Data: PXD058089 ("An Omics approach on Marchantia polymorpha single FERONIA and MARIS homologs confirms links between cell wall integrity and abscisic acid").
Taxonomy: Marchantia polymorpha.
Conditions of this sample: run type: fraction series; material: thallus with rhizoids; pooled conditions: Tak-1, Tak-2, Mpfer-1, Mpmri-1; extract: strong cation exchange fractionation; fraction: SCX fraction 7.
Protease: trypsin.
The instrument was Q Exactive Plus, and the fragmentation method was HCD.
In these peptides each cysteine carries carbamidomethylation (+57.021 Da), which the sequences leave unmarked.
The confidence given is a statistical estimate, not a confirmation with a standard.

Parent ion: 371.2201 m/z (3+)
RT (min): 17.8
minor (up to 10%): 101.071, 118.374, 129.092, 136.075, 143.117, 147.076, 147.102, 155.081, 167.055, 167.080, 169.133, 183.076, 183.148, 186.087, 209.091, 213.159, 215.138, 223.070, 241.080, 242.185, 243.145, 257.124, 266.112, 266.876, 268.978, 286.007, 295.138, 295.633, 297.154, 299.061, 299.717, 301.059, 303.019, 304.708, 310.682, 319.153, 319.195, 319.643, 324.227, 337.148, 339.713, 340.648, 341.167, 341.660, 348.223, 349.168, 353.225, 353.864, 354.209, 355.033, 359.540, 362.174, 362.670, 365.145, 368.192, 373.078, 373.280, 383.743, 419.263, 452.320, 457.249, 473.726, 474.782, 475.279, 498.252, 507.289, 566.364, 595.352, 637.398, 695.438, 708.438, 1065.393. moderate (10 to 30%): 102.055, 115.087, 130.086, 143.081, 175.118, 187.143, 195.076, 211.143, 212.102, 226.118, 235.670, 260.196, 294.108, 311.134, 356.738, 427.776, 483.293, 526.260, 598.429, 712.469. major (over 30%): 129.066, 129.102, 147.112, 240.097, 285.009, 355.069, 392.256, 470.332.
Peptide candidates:
1. EQAANKPLLK - 99%
PTMs: none
Elemental formula: C49H86N14O15
Theoretical neutral mass: 1110.6397 Da
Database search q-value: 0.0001
Stretches of unproven order: E1-Q2
Fragment assignments: 101.071 -> immonium Q, 102.055 -> a1, 129.102 -> y1-H2O, 130.086 -> y1-NH3, 147.112 -> y1, 187.143 -> y3 2+, 235.670 -> y4 2+, 240.097 -> b2-H2O, 241.080 -> b2-NH3, 242.185 -> y2-H2O, 257.124 -> AAN internal, 260.196 -> y2, 299.717 -> y5 2+, 311.134 -> b3-H2O, 324.227 -> PLL internal, 348.223 -> y6-NH3 2+, 356.738 -> y6 2+, 373.280 -> y3, 383.743 -> y7-NH3 2+, 392.256 -> y7 2+, 419.263 -> y8-NH3 2+, 427.776 -> y8 2+, 452.320 -> y4-H2O, 470.332 -> y4, 483.293 -> y9-NH3 2+, 598.429 -> y5, 695.438 -> y6-NH3, 712.469 -> y6